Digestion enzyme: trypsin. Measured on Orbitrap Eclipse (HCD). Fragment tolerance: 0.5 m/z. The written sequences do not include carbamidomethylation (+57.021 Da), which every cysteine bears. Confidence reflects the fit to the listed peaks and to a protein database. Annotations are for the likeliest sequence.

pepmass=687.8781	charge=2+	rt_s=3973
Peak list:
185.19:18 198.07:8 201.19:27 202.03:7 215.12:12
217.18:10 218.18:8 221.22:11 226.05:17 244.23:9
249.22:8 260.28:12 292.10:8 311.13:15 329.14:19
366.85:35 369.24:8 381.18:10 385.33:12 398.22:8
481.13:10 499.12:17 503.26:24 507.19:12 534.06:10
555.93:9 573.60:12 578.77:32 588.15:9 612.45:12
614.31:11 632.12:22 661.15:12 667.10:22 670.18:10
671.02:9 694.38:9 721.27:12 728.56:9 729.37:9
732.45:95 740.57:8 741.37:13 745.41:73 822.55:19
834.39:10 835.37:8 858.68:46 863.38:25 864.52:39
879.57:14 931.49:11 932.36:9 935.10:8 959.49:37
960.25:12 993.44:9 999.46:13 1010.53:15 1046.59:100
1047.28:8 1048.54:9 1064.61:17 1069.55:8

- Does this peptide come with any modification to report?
  Nope.

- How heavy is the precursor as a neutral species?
  Multiplying (m/z − 1.00728) by 2 gives a neutral mass of 1373.742 Da.

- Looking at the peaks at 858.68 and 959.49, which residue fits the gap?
  Gap of 100.81 observed, consistent with residue mass 101.05 for threonine (T).

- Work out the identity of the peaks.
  {"y2 +LK": 260.28, "y4 +NE": 503.26, "y6 +LE": 745.41, "y7 +I": 858.68, "y8 +T": 959.49, "y9 +S": 1046.59, "b2 +SL": 201.19, "b3 +Q": 329.14, "y5-H2O": 614.31, "y10-H2O++": 578.77, "b3-H2O": 311.13, "b4-H2O": 398.22}

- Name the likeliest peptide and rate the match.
  SLQSTILENELK 99%

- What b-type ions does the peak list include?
  b2 and b3.

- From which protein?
  Nik-related protein kinase (Nrk, Q9R0G8), residues 1397 to 1408.